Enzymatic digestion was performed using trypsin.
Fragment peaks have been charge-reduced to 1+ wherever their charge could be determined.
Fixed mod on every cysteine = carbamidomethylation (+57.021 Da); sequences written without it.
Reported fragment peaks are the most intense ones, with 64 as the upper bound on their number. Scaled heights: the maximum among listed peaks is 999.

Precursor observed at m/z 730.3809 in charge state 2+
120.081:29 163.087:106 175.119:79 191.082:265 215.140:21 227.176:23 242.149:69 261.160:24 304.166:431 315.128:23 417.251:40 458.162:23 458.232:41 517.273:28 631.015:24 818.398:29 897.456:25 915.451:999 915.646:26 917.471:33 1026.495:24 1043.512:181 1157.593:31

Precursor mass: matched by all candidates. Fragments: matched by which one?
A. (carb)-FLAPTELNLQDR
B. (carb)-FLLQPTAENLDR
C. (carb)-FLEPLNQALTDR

(carb)-FLLQPTAENLDR, option B.

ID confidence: 0.90
Ions assigned: 120.081 (imm F) | 163.087 (a1) | 175.119 (y1) | 191.082 (b1) | 227.176 (internal LL) | 242.149 (internal LQ) | 304.166 (b2) | 315.128 (internal AEN) | 417.251 (b3) | 458.232 (y8²⁺) | 517.273 (y4) | 818.398 (y7) | 915.451 (y8) | 1043.512 (y9)